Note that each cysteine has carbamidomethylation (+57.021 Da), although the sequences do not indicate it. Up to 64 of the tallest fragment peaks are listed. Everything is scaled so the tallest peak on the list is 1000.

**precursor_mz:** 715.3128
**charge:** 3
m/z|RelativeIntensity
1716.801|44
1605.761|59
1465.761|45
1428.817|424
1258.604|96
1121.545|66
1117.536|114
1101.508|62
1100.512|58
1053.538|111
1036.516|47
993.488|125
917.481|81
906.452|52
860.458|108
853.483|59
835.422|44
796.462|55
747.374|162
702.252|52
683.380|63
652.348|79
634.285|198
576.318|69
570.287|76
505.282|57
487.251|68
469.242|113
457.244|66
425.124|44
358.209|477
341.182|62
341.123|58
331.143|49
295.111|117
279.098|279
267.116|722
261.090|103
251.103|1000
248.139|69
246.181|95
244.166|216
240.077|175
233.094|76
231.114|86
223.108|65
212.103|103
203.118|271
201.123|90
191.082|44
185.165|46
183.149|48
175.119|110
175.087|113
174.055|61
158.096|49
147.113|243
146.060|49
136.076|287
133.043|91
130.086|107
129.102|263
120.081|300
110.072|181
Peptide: DYMEAFEHQSACVACVVK (0.99)
Theoretical neutral mass: 2142.9173 Da; Precursor error: -0.3 ppm; Intensity explained: 41%; Cleavages seen: 11 of 17; Protein: PCI domain-containing protein 2 homolog (LOC118268151, A0A2H1V6H7); Location: 77-94; Observed mass: 2142.917 Da; Residues whose order the peaks leave open: D1-Y2, M3-E4, A5-E7, C12-V13, C15-V16
What each peak is:
mz,ion
110.07,immonium H
120.08,immonium F
129.10,y1-H2O
130.09,y1-NH3
133.04,immonium C(cam)
136.08,immonium Y
147.11,y1
246.18,y2
251.10,a2
261.09,b2-H2O
279.10,b2
331.14,ACV internal
505.28,y4
576.32,y5
835.42,y7
906.45,y8
993.49,y9
1121.55,y10
1258.60,y11
1605.76,y14

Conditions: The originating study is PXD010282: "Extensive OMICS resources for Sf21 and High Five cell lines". The study covers Spodoptera frugiperda and Trichoplusia ni. Conditions of this sample: strain: Sf21; material: cells; extract: tryptic peptides, high pH reversed-phase prefractionated; method: MaxQuant Andromeda peak list, HCD FTMS. enzyme=trypsin. Charge deconvolution was applied to those fragments whose charge was readable.